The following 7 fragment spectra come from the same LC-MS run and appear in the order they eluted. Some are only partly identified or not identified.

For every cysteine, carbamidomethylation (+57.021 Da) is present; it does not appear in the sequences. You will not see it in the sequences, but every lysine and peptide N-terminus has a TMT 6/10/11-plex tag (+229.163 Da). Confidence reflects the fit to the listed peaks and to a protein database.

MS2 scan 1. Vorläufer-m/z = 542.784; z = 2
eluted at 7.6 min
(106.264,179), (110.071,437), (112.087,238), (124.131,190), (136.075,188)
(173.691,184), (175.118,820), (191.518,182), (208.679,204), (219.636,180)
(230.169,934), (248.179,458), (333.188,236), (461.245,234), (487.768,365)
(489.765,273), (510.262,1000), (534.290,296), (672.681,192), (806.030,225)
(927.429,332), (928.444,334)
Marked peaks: -
Leading candidate: unidentified
Measured neutral mass: 1083.553 Da

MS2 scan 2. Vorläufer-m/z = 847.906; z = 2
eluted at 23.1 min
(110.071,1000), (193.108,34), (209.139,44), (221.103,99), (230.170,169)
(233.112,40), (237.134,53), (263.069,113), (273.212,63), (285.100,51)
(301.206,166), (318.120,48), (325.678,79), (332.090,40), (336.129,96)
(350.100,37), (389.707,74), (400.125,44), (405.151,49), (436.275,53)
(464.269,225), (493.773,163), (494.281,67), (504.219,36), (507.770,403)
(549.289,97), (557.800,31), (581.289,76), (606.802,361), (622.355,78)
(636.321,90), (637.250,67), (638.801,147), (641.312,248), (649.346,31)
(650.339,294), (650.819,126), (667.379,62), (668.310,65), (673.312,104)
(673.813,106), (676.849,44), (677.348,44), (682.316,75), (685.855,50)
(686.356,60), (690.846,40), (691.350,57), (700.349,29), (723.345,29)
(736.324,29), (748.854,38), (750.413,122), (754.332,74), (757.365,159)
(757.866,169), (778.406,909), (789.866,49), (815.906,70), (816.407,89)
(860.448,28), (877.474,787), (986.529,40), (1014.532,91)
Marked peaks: -
Leading candidate: unknown
Measured neutral mass: 1693.797 Da

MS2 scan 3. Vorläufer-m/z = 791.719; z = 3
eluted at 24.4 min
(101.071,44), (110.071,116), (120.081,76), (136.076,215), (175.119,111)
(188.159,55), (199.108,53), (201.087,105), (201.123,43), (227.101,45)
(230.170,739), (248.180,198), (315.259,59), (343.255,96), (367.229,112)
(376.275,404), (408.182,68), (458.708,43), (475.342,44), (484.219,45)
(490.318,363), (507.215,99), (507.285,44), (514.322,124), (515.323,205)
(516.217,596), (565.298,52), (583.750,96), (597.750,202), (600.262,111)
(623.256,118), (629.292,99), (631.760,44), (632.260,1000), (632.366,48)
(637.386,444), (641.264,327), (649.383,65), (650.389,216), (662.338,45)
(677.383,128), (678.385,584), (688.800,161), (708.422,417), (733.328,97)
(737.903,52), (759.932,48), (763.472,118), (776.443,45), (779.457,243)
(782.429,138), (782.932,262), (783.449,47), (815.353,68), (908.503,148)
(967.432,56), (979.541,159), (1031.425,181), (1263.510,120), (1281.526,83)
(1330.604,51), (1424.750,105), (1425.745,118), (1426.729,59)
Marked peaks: -
Leading candidate: unidentified
Measured neutral mass: 2372.135 Da

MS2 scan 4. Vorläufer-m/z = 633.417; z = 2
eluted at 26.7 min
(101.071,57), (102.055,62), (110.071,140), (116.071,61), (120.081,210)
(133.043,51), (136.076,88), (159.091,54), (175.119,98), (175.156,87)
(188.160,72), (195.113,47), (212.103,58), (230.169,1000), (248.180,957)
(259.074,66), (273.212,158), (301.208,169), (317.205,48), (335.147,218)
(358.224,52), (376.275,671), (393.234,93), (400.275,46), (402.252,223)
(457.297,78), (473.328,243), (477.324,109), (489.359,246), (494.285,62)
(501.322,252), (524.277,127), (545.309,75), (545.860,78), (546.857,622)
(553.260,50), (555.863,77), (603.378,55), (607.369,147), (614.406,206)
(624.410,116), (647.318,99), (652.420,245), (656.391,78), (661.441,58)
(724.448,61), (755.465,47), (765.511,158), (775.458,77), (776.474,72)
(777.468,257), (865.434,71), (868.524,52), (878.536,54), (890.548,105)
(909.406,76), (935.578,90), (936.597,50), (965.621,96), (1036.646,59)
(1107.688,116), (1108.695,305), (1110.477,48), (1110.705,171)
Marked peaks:
ion	m/z
y1	376.275
y2	489.359
y3	652.420
y4	765.511
b1	317.205
b3	501.322
b4	614.406
b5	777.468
b6	890.548
a3	473.328
precursor-H2O++	624.410
imm Y	136.076
whole tag	230.169
Leading candidate: SAILYLK
Match confidence: 0.75
Could also be: other - 0.25
Measured neutral mass: 1264.819 Da

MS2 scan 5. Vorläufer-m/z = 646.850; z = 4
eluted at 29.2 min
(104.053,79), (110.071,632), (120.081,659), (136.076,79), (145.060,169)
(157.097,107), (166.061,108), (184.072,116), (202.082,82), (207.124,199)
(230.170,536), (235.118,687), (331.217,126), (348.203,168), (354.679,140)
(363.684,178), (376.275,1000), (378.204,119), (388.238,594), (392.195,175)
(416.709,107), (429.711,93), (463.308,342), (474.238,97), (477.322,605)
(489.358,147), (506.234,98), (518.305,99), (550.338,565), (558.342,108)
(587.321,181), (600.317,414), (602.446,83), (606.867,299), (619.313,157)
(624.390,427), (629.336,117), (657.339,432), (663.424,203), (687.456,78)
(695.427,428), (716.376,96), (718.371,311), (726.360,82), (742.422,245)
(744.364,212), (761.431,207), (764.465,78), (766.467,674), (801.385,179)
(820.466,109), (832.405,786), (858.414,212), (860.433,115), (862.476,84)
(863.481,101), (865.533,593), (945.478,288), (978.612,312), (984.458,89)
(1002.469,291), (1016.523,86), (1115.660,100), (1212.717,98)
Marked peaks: -
Leading candidate: none found
Measured neutral mass: 2583.371 Da
Several fragments fit a peptide of similar m/z: EDLMNIAGTTLSSK, charge 3, m/z 646.69; its peaks: y1 376.275, y2 463.308, b2 474.238, y3 550.338, b3 587.321, y4 663.424, b5 832.405, b7 1016.523

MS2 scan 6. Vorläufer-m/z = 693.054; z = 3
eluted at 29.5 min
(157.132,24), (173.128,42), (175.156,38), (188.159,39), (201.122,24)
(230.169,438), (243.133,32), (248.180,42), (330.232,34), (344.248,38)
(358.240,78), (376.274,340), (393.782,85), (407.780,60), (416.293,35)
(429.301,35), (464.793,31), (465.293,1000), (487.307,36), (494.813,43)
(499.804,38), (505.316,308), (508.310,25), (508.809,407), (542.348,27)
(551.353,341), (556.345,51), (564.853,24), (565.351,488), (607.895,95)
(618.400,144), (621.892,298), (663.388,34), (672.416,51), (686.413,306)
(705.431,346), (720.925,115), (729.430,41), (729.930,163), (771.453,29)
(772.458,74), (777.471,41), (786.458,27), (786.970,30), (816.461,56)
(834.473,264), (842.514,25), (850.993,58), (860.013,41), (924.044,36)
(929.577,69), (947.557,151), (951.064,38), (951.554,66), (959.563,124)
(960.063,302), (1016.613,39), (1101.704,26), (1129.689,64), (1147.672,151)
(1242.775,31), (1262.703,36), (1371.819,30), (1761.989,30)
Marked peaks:
ion	m/z
y1	376.274
y4	663.388
b3	487.307
b5	729.430
b6	842.514
whole tag	230.169
Leading candidate: SIGELLEESQVEASK
Match confidence: 0.45
Could also be: other - 0.55
Measured neutral mass: 2076.140 Da

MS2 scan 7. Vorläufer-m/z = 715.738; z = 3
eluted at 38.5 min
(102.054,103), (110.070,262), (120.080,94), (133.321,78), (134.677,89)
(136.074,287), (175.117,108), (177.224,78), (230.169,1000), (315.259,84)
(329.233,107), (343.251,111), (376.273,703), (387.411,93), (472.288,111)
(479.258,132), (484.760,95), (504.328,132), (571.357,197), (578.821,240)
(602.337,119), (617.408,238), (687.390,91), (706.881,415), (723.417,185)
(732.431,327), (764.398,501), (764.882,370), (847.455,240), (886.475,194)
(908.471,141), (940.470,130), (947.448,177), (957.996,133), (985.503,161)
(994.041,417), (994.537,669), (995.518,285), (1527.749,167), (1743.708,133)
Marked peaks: -
Leading candidate: no reliable match
Measured neutral mass: 2144.192 Da

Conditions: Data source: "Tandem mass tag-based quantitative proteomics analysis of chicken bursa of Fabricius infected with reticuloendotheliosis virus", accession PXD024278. Sample from Gallus gallus. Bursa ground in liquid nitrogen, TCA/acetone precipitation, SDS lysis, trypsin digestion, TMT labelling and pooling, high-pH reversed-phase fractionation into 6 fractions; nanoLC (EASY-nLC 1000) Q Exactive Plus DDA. Sample conditions: strain: specific-pathogen-free chicken; material: bursa of Fabricius; fraction: 5. Protein cleavage by trypsin. Instrument: Q Exactive Plus (fragmentation by HCD).